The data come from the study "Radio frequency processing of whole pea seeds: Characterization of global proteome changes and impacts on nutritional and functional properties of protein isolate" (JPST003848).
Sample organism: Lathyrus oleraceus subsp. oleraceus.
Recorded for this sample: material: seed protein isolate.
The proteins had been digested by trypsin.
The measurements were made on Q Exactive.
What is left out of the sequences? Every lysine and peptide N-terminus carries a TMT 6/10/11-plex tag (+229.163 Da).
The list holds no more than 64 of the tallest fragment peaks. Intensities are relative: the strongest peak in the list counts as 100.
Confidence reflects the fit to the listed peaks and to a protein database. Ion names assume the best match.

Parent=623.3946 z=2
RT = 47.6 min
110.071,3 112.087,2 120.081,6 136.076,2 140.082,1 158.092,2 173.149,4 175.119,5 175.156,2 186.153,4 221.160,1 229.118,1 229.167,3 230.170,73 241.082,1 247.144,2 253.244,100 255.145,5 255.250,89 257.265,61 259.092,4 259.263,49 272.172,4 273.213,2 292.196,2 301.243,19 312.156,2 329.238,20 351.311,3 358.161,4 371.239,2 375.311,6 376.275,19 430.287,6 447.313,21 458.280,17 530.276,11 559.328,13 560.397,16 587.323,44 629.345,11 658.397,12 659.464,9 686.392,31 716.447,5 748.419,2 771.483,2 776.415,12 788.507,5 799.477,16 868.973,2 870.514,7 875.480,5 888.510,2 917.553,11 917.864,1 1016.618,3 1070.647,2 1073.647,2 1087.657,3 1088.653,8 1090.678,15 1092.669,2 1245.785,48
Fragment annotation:
376.275,y1 +K
447.313,y2 +A
560.397,y3 +I
659.464,y4 +V
788.507,y5 +E
917.553,y6 +E
329.238,b1 +V
458.280,b2 +E
587.323,b3 +E
686.392,b4 +V
799.477,b5 +I
870.514,b6 +A
771.483,y5-NH3
301.243,a1
430.287,a2
559.328,a3
658.397,a4
1245.785,precursor
358.161,internal-EEV
230.170,intact tag
Likeliest peptide: VEEVIAK
Certainty: confident
Formula: C51[13C]8H102N10[15N]2O16 | Precursor mass error: +0.1 ppm | Matched intensity: 47% | Cleavages seen: 6 of 6 | Precursor neutral mass: 1244.775 Da | Order taken from the database: none
Probable second peptide in the scan: QGDVFVVPR, charge 2, m/z 623.36; its peaks: y1 175.119, y2 272.172, y3 371.239, b3 530.276, b4 629.345, y6 716.447, b5 776.415, b6 875.480